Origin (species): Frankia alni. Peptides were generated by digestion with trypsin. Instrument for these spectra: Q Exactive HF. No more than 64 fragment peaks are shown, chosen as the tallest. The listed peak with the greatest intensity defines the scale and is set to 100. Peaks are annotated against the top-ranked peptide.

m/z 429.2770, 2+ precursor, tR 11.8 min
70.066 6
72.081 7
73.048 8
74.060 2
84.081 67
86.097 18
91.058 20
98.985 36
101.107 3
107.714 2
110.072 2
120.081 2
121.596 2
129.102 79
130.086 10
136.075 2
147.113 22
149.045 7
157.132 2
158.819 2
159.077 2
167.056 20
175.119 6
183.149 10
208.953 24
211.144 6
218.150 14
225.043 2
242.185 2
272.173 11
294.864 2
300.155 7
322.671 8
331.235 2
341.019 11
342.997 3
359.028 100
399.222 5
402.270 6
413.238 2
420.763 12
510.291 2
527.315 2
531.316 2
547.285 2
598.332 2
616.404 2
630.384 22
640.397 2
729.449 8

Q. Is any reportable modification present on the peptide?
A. No, none.

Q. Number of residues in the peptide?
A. Length: 8 residues.

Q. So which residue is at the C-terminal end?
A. That is lysine (K).

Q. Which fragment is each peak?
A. y1 +K at 147.113, y2 +A at 218.150, y3 +I at 331.235, y4 +A at 402.270, y5 +E at 531.316, y6 +V at 630.384, y7 +V at 729.449, b5 at 527.315, b6 +I at 640.397, y1-H2O at 129.102, y1-NH3 at 130.086, b2-NH3 at 211.144, b5-NH3 at 510.291, a1 at 101.107, prec-NH3++ at 420.763, internal VEA at 300.155, internal VVEA at 399.222, internal VEAI at 413.238, Imm-V at 72.081, Imm-K-NH3 at 84.081, Imm-L/I at 86.097

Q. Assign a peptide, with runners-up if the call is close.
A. KVVEAIAK
Probability correct: 99%

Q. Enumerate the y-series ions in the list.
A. y1, y2, y3, y4, y5, y6 and y7.

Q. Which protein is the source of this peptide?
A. 1-deoxy-D-xylulose-5-phosphate synthase (dxs, Q0RNZ8), residues 681 to 688.